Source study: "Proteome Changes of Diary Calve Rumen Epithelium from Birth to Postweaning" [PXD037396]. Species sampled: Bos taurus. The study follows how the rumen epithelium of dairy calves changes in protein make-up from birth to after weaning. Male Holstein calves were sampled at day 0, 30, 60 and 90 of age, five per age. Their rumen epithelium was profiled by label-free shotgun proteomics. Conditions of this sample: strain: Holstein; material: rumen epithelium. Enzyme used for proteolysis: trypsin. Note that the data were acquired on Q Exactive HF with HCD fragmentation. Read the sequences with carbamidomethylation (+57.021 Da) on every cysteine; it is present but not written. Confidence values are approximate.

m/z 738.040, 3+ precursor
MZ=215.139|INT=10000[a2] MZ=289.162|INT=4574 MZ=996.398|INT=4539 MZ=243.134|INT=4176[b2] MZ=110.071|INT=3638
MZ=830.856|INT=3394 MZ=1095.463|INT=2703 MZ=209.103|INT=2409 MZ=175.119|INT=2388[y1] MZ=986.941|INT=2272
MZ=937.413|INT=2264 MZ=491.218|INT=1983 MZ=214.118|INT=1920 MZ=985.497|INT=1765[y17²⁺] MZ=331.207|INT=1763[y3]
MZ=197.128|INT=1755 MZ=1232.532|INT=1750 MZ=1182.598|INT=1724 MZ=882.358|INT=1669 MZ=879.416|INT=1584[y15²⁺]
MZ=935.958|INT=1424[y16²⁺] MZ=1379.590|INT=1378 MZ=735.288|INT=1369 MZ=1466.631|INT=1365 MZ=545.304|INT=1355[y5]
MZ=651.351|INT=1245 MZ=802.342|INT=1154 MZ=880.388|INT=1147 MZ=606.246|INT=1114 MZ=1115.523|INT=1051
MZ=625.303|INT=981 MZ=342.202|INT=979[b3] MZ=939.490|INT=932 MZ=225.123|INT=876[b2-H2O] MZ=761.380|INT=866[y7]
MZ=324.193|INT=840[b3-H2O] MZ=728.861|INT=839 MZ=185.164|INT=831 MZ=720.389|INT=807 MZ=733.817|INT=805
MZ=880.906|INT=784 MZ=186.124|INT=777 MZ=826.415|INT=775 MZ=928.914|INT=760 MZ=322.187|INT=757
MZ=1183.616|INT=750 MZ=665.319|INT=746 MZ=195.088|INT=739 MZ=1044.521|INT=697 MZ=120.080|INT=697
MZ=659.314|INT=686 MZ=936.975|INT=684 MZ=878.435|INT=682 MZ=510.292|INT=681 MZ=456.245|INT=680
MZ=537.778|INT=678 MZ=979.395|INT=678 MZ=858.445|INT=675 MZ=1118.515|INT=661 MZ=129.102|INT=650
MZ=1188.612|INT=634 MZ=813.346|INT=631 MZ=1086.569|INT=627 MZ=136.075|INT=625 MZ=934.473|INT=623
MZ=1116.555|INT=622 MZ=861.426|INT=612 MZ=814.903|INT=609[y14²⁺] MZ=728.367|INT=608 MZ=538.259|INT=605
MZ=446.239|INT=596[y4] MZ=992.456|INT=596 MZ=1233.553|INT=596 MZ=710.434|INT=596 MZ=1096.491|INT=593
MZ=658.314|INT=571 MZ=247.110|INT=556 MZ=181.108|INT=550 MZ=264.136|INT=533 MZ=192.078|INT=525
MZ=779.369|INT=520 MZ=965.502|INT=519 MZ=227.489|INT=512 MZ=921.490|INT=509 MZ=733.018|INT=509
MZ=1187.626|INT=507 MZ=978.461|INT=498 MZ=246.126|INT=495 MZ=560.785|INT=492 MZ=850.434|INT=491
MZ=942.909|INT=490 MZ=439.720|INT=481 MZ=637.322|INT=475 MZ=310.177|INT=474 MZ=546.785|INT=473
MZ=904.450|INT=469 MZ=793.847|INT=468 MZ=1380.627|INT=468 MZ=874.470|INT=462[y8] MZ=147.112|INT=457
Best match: EIVIEERPDQELTDVN(+0.98)GVR
P(correct): 0.99
Modifications: deamidation on N16
Backbone bonds with an ion: 10 of 18
Protein match: Methylthioribose-1-phosphate isomerase (MRI1, Q2NL31)
Protein positions: 294-312
Measured neutral mass: 2211.098 Da